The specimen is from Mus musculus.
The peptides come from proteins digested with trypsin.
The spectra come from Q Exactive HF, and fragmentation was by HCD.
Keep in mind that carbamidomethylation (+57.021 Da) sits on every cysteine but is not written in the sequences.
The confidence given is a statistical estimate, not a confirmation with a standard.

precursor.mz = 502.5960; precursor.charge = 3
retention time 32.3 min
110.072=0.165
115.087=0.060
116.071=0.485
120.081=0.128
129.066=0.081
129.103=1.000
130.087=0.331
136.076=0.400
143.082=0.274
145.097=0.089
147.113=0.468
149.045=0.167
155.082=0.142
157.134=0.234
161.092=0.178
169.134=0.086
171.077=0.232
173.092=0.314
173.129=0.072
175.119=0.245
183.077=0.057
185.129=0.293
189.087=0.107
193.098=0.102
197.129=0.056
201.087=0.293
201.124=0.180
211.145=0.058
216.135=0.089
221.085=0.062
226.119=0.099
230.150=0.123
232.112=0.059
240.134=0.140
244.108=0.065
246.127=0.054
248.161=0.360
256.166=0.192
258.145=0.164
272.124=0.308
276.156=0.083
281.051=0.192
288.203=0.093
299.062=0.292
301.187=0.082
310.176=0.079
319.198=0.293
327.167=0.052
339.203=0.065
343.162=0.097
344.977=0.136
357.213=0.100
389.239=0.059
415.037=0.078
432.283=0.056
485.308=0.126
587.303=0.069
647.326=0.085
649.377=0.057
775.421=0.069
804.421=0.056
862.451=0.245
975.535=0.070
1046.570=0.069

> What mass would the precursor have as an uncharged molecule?
From (m/z − 1.00728) × 3 we get 1504.766 Da.

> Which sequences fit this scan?
- STAEAAISKEELEK: 0.99

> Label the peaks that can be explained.
  129.103 y1-H2O
  130.087 y1-NH3
  147.113 y1
  161.092 a2
  171.077 b2-H2O
  189.087 b2
  256.166 internal AAI
  258.145 y2-H2O
  272.124 internal AEA
  276.156 y2
  343.162 internal AEAA
  389.239 y3
  647.326 y5
  775.421 y6
  862.451 y7
  975.535 y8
  1046.570 y9

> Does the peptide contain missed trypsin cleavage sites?
The count is 1, after K9.

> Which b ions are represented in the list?
b2.